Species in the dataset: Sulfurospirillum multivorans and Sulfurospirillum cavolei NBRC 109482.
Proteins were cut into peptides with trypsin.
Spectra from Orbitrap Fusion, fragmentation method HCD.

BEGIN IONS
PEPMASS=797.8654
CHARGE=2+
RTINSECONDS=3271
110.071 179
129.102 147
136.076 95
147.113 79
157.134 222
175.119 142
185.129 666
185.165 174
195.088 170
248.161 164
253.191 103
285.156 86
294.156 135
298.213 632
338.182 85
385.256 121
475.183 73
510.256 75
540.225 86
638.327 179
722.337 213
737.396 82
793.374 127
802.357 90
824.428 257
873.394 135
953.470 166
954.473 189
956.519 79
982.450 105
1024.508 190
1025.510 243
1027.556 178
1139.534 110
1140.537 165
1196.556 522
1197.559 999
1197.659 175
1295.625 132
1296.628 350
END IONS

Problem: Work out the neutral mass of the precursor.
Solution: Take the m/z, subtract 1.00728, multiply what remains by 2, and you get 1593.716 Da.

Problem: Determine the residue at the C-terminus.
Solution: K, that is, lysine.

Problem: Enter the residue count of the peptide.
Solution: Residues: 14.

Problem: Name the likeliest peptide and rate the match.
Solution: HGVMDYVAPDFDTK
P(correct): 99%

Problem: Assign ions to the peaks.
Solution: 110.071 (imm(H)) | 129.102 (y1-H2O) | 136.076 (imm(Y)) | 147.113 (y1) | 195.088 (b2) | 248.161 (y2) | 294.156 (b3) | 510.256 (y4) | 540.225 (b5) | 722.337 (y6) | 793.374 (y7) | 802.357 (b7) | 873.394 (b8)
Likely also present: GGVALGIAEQTNVPLR/2 at m/z 797.95, with 175.119 (y1) | 285.156 (b4) | 385.256 (y3) | 956.519 (y8) | 1027.556 (y9) | 1197.659 (y11)